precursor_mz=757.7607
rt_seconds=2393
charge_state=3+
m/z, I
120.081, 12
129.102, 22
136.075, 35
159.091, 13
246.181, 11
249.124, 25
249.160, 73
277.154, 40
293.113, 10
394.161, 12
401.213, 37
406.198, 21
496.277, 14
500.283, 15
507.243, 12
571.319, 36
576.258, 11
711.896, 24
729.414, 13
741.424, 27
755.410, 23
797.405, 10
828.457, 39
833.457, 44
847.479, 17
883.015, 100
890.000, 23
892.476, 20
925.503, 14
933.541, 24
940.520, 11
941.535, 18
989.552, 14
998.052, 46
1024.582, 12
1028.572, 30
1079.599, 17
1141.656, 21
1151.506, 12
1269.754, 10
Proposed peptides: {"IYETPGLLDKLSLSGIAVPER": 0.99}
Modified residues: none
Chemical formula: C103H171N25O32
Theoretical neutral mass: 2270.2522 Da
Share of listed intensity explained: 67%
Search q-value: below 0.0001
Organism: Akkermansia muciniphila
Order taken from the database: P5-D9, G15-I16, P19-R21
Fragment matches: 136.075 [imm Y]; 249.160 [a2]; 277.154 [b2]; 293.113 [int YE]; 394.161 [int YET]; 401.213 [y3]; 406.198 [b3]; 496.277 [int PGLLD]; 500.283 [y4]; 507.243 [b4]; 571.319 [y5]; 741.424 [y7]; 828.457 [y8]; 883.015 [y17++]; 933.541 [y18++]; 941.535 [y9]; 989.552 [y19-NH3++]; 998.052 [y19++]; 1028.572 [y10]; 1079.599 [y20++]; 1141.656 [y11]; 1269.754 [y12]

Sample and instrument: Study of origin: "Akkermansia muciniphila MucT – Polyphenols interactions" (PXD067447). Organism of origin: Akkermansia muciniphila ATCC BAA-835. The proteins were cleaved with trypsin. The fragmentation method was HCD, and the measurements were made on Orbitrap Exploris 480.